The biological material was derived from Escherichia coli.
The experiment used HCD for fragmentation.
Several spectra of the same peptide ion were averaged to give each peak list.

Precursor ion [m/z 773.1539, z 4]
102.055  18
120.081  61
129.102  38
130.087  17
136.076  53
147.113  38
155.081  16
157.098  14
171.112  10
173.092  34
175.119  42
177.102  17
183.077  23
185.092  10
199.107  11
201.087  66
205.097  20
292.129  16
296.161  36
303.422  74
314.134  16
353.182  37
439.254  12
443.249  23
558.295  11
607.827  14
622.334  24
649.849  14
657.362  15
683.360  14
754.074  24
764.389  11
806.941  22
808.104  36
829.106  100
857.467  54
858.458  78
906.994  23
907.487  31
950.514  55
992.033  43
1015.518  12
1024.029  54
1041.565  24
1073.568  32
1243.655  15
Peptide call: EALGFSPELVM(+15.99)SVTGNKVVTEPLAGTRDR [0.99]
Monoisotopic mass: 3088.5863 Da; Intensity explained: 68%; Backbone bonds with an ion: 14 of 28
Peak labels: 102.055 = a1, 120.081 = immonium F, 157.098 = internal-SP-CO, 171.112 = internal-LG, 173.092 = a2, 175.119 = y1, 177.102 = internal-GF-CO, 183.077 = b2-H2O, 185.092 = internal-SP, 201.087 = b2, 205.097 = internal-GF, 292.129 = internal-GFS, 296.161 = b3-H2O, 314.134 = internal-SPE, 353.182 = b4-H2O, 439.254 = internal-PELV, 443.249 = y8^2+, 558.295 = y10^2+, 607.827 = y11^2+, 657.362 = y12^2+, 806.941 = y15^2+, 829.106 = y23^3+, 857.467 = y16^2+, 906.994 = y17^2+, 907.487 = y17^2+ M+1, 950.514 = y18^2+, 992.033 = y19-CH4SO^2+, 1015.518 = y19-NH3^2+, 1024.029 = y19^2+, 1041.565 = y20-CH4SO^2+, 1073.568 = y20^2+, 1243.655 = b24^2+